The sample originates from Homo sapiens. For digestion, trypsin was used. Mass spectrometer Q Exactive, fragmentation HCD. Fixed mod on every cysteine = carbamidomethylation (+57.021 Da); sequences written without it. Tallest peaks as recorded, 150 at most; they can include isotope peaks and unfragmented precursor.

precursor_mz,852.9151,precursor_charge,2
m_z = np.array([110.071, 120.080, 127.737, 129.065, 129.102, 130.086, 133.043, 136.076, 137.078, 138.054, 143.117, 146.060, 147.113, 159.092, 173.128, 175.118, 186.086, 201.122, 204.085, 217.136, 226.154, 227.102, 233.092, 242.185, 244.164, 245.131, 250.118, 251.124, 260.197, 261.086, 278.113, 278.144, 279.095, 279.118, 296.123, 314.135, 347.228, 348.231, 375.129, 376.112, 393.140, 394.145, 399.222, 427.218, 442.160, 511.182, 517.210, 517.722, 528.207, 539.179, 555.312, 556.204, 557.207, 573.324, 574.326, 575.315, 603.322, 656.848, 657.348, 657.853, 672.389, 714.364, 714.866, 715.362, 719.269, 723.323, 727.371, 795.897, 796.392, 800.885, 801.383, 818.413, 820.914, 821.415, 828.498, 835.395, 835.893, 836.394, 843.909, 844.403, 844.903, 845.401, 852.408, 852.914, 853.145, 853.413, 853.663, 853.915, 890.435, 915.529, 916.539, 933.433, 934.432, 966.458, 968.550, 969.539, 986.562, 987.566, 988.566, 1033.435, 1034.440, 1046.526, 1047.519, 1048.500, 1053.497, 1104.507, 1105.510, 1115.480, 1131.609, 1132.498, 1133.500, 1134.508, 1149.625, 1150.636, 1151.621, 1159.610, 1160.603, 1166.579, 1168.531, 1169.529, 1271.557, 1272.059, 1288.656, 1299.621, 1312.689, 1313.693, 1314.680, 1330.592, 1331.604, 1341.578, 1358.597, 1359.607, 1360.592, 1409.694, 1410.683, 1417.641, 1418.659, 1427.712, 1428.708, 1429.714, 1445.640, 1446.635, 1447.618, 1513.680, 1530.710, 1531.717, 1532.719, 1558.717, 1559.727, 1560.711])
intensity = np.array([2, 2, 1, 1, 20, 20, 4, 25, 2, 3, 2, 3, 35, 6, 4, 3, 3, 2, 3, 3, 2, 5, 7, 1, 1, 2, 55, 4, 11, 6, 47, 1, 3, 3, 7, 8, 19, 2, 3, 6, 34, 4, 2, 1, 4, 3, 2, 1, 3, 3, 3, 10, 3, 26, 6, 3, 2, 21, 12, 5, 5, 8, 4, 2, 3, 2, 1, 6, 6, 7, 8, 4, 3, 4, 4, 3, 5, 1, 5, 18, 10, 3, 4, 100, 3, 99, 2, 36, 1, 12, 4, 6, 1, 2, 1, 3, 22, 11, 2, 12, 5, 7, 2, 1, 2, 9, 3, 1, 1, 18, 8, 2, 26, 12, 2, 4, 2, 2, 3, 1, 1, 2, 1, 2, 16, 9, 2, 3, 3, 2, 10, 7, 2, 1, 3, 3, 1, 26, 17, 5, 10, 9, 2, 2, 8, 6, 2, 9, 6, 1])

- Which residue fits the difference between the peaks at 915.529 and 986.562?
  Difference 71.033, in line with alanine (A) (residue mass 71.037).

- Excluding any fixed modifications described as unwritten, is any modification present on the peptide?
  No, nothing to report.

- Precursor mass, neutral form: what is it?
  The calculation (m/z − 1.00728) × 2 returns 1703.816 Da.

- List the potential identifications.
  - NYDYYASRVPESIK [99%]

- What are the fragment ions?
  y1-H2O+ 129.10; y1-NH3+ 130.09; immonium Y 136.08; immonium Y 13C 137.08; y1+ 147.11; int. SI-CO 173.13; int. SI 201.12; int. PE 227.10; y2-H2O+ 242.19; a2+ 250.12; a2+ 13C 251.12; y2+ 260.20; b2-NH3+ 261.09; b2+ 278.11; int. YD 279.10; b2+ 13C 279.12; int. PES-H2O 296.12; int. PES 314.14; y3+ 347.23; y3+ 13C 348.23; b3-H2O+ 375.13; b3-NH3+ 376.11; b3+ 393.14; b3+ 13C 394.15; int. PESI 427.22; int. YDY 442.16; a4+ 528.21; b4-NH3+ 539.18; y5-H2O+ 555.31; b4+ 556.20; b4+ 13C 557.21; y5+ 573.32; y5+ 13C 574.33; y10++ 575.32; y11++ 656.85; y11++ 13C 657.35; y11++ 13C2 657.85; y6+ 672.39; y12++ 714.36; y12++ 13C 714.87; y12++ 13C2 715.36; b5+ 719.27; b12++ 723.32; y13++ 795.90; y13++ 13C 796.39; y7+ 828.50; precursor-H2O++ 843.91; precursor-NH3++ 844.40; precursor-NH3++ 13C 844.90; precursor-NH3++ 13C2 845.40; precursor++ 852.91; precursor++ 13C 853.41; precursor++ 13C2 853.92; y8+ 915.53; y8+ 13C 916.54; y9-H2O+ 968.55; y9-NH3+ 969.54; y9+ 986.56; y9+ 13C 987.57; y9+ 13C2 988.57; b8+ 1033.44; b8+ 13C 1034.44; a9+ 1104.51; a9+ 13C 1105.51; b9-NH3+ 1115.48; y10-H2O+ 1131.61; b9+ 1132.50; b9+ 13C 1133.50; b9+ 13C2 1134.51; y10+ 1149.63; y10+ 13C 1150.64; y11+ 1312.69; y11+ 13C 1313.69; b11-NH3+ 1341.58; b11+ 1358.60; b11+ 13C 1359.61; y12-H2O+ 1409.69; y12-NH3+ 1410.68; a12+ 1417.64; y12+ 1427.71; y12+ 13C 1428.71; y12+ 13C2 1429.71; b12+ 1445.64; b12+ 13C 1446.64; b13+ 1558.72; b13+ 13C 1559.73

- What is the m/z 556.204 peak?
  What appears at m/z 556.204 is b4+, namely the first 4 residues (NYDY), charge 1+.

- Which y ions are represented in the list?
  y1, y2, y3, y5, y6, y7, y8, y9, y10, y11, y12 and y13.